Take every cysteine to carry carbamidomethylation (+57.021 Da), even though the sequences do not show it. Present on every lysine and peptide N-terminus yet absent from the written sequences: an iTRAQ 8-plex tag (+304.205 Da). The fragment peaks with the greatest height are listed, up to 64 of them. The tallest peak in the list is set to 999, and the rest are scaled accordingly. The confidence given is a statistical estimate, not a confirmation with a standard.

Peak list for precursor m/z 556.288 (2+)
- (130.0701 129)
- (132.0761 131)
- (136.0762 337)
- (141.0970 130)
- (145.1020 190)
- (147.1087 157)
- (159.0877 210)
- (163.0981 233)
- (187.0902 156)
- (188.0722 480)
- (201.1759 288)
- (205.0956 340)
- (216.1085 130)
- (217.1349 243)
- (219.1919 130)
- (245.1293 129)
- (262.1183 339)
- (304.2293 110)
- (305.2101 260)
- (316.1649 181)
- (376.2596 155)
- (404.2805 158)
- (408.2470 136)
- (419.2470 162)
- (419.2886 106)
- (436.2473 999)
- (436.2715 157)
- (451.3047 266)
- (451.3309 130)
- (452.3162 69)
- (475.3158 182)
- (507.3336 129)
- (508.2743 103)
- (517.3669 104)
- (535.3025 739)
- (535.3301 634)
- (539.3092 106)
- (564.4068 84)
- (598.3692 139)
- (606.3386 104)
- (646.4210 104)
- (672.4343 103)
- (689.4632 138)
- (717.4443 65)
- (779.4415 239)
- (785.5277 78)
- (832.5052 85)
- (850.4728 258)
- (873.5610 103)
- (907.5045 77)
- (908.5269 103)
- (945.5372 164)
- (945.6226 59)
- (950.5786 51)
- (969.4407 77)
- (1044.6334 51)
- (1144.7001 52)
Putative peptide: MVPFAGW
Reliability: 99%
Close rivals: none close
Chemical formula: C47[13C]7H78N11[15N]O11S
Theoretical neutral mass: 1110.5839 Da
Share of listed intensity explained: 35%
Cleavages seen: 5 of 6
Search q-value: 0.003
Annotation: y1 205.0956, y2 262.1183, b1 436.2473, b2 535.3301, b4 779.4415, b5 850.4728, b6 907.5045, y1-H2O 187.0902, a1 408.2470, a2 507.3336, int. PFA 316.1649, cleaved tag 305.2101

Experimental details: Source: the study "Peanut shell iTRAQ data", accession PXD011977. Taxonomy: Arachis hypogaea. Recorded for this sample: run type: fraction series; material: shell; extract: high-pH reversed-phase peptide fraction; itraq channels: mixed treatment conditions. Protease used: trypsin. Instrument for these spectra: TripleTOF 5600.